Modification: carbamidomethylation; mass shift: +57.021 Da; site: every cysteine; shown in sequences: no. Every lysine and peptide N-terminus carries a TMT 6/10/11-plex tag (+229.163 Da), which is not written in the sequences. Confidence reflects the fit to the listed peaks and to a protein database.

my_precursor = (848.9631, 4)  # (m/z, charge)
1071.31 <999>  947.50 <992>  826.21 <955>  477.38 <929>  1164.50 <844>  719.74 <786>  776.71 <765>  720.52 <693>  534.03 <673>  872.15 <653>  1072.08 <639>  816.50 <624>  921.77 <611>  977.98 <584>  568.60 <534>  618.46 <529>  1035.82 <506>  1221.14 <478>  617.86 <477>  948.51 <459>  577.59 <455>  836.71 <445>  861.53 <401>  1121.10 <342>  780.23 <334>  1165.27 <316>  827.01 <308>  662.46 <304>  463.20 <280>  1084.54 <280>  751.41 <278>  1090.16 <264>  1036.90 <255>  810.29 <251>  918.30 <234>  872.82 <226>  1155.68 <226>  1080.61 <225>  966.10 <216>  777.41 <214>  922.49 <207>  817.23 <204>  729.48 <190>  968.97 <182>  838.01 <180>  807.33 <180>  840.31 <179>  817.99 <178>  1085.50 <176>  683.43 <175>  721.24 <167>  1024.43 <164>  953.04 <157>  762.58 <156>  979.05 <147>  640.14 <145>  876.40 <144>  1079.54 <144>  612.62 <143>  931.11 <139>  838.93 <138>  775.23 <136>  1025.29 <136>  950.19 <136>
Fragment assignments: 477.38 b7^2+; 534.03 b8^2+; 577.59 b9^2+; 662.46 b4; 729.48 y11^2+; 751.41 y5; 776.71 y20^3+ or b13^2+; 816.50 b6; 826.21 b14^2+; 861.53 b15^2+; 872.15 y14^2+; 918.30 b16^2+; 921.77 y15^2+; 947.50 y7; 948.51 y7 isotope; 968.97 b17^2+ or y16-H2O^2+; 977.98 y16^2+; 1035.82 y17^2+; 1071.31 y18^2+; 1080.61 b19-H2O^2+; 1084.54 y8; 1085.50 y8 isotope; 1121.10 y19^2+; 1164.50 y20^2+; 1221.14 y21^2+
Peptide call: AFLTGPHISVADLVAITELMHPVSAGCK, very high
Theoretical neutral mass: 3391.8402 Da
Matched intensity: 56%
Backbone bonds with an ion: 16 of 27
Protein match: glutathione transferase (Gstt3, A0A8I6GKZ0)
Location: 213-240
Protein's organism: Rattus norvegicus
Precursor neutral mass: 3391.823 Da
Residues the ladder does not order: A1-T4, G5-P6, E18-M20, P22-V23, S24-K28

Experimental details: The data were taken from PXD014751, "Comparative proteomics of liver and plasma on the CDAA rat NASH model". The sample analysed here came from Rattus norvegicus. Peptides were generated by digestion with trypsin. MS/MS on Orbitrap Fusion Lumos, fragmentation by CID. The fragment scans are low resolution (about ±0.5 m/z).